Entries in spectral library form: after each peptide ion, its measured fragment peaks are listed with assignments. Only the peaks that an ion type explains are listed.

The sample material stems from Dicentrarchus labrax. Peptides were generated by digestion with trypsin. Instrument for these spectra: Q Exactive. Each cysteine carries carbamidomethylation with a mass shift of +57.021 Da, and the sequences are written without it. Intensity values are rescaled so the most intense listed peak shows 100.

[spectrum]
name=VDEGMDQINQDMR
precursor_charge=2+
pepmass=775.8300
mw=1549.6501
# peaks
175.118 <47> = y1
187.108 <44> = a2
215.102 <64> = b2
244.093 <27> = internal DQ
302.097 <56> = internal DEG
306.159 <99> = y2
549.246 <29> = y4
663.285 <100> = y5
904.431 <57> = y7
1002.434 <25> = b9
1019.457 <87> = y8
1207.527 <32> = y10
Est. probability: 0.99

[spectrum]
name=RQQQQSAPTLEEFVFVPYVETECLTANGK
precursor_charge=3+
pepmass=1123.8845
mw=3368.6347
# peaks
233.128 <11> = internal PY-CO
243.134 <6> = internal LE
261.123 <15> = internal PY
318.177 <10> = y3
360.191 <8> = internal VPY
441.234 <10> = internal PTLE
489.236 <8> = internal PYVE
490.262 <8> = y5
560.797 <7> = b10-H2O(2+)
570.277 <15> = internal PTLEE
634.327 <6> = b11(2+)
634.824 <6> = b11(2+)+i
689.839 <6> = b12-H2O(2+)
698.842 <19> = b12(2+)
717.343 <10> = internal PTLEEF
756.371 <10> = b6
763.375 <15> = y7
772.378 <8> = b13(2+)
772.877 <10> = b13(2+)+i
799.412 <6> = a7
827.411 <53> = b7
892.420 <7> = y8
993.461 <10> = y9
1025.512 <11> = b9
1138.594 <8> = b10
1221.576 <11> = y11
1267.637 <10> = b11
1396.683 <15> = b12
1463.685 <8> = y13-H2O
1464.672 <13> = y13-NH3
1481.693 <100> = y13
1580.758 <11> = y14
1642.814 <6> = b14
1727.830 <14> = y15
1789.891 <6> = b15
1860.956 <6> = a16
1888.953 <15> = b16
Est. probability: 0.99

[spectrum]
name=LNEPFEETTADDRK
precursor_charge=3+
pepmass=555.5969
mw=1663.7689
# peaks
120.081 <82> = immonium F
129.102 <42> = y1-H2O
211.108 <49> = b2-NH3
228.134 <100> = b2
303.213 <51> = y2
374.170 <31> = internal EPF
418.240 <59> = y3
533.269 <35> = y4
604.304 <57> = y5
654.807 <71> = y11(2+)
705.352 <67> = y6
806.399 <73> = y7
935.442 <64> = y8
1064.484 <63> = y9
Est. probability: 0.99

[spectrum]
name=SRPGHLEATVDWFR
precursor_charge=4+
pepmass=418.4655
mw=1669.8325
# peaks
120.081 <51> = immonium F
158.092 <17> = y1-NH3
159.092 <79> = immonium W
175.119 <66> = y1
227.114 <24> = b2-NH3
244.140 <18> = b2
246.123 <23> = y3-NH3(2+)
268.140 <39> = b5(2+)
274.118 <17> = internal DW-CO
302.113 <13> = internal DW
305.160 <21> = y2-NH3
322.187 <90> = y2
324.682 <26> = b6(2+)
389.203 <69> = b7(2+)
424.722 <61> = b8(2+)
466.241 <49> = b9-H2O(2+)
475.246 <16> = b9(2+)
507.279 <14> = a5
508.266 <100> = y3
535.273 <95> = b5
605.283 <12> = y4-H2O
620.364 <10> = a6
623.293 <62> = y4
648.357 <20> = b6
777.399 <13> = b7
931.472 <10> = b9-H2O
Est. probability: 0.99

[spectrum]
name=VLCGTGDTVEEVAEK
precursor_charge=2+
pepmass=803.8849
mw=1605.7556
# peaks
133.043 <79> = immonium C(cam)
147.112 <38> = y1
185.165 <100> = a2
213.159 <38> = b2
218.059 <34> = internal CG
319.107 <31> = internal CGT
347.193 <40> = y3
373.189 <31> = b3
704.342 <42> = y6
904.466 <52> = y8
1076.513 <42> = y10
1234.575 <64> = y12
1394.607 <54> = y13
Est. probability: 0.99